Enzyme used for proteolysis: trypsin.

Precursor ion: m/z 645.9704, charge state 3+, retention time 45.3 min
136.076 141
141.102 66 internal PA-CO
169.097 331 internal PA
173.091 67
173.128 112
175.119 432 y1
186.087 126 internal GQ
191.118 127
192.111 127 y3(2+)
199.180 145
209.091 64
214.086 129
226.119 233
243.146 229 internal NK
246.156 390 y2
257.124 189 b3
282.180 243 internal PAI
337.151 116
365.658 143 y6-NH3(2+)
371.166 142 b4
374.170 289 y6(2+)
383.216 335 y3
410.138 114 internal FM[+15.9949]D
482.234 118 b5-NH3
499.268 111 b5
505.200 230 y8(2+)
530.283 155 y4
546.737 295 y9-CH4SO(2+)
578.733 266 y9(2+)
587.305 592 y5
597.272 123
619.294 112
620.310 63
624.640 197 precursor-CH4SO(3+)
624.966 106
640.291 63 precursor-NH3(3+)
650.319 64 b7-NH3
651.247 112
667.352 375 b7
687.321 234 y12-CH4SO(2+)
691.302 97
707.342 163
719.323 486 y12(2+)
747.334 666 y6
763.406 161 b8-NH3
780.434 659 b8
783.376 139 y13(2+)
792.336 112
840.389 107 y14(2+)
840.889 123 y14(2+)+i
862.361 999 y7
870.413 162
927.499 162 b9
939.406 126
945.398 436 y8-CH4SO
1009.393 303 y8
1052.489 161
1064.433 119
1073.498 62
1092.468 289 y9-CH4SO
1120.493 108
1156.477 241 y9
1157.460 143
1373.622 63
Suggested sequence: AGQNKPAIFM[+15.9949]DC[+57.0215]GFHAR
Estimated confidence: 0.99
Competing matches: none close
PTMs: oxidation on M10 and carbamidomethylation on C12 | Backbone bonds with an ion: 13 of 16 | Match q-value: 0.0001 | Species: Homo sapiens | Residues the ladder does not order: A1-Q3, P6-A7